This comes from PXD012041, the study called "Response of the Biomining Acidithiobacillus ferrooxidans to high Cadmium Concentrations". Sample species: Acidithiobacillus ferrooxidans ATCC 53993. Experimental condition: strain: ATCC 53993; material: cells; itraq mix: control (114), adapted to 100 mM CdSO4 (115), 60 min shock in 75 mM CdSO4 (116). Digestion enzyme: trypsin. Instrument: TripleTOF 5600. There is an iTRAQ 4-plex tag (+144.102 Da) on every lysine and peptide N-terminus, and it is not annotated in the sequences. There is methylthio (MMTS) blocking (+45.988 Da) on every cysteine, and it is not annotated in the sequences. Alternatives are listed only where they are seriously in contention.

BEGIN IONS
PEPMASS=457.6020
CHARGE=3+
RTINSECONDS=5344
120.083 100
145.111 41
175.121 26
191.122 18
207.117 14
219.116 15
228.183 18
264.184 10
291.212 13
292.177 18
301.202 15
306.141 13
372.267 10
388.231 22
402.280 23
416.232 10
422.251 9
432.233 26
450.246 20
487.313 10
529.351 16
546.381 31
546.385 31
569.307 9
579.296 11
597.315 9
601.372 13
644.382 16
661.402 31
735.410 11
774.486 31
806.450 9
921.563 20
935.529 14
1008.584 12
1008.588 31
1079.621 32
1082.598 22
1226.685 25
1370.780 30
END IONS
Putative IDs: {"FASFIDKVR": "near certain"}
PTMs: only the fixed ones
Formula: C59[13C]6H103N15[15N]2O15
Monoisotopic mass: 1369.7962 Da
Intensity explained: 60%
Backbone bonds with an ion: 7 of 8
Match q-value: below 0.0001
Precursor neutral mass: 1369.784 Da
Order not fixed by the main ion series: K7-V8
Peaks accounted for: immonium F 120.083; tag ion 145.111; y8 1079.621; y3 546.385; y4 661.402; y5 774.486; y7 1008.588; y1 175.121; b3-H2O 432.233; internal DK 388.231; b3 450.246; y6 921.563; b1 292.177; y3-NH3 529.351; y4-NH3 644.382; b4-H2O 579.296; a1 264.184; a3 422.251; b4 597.315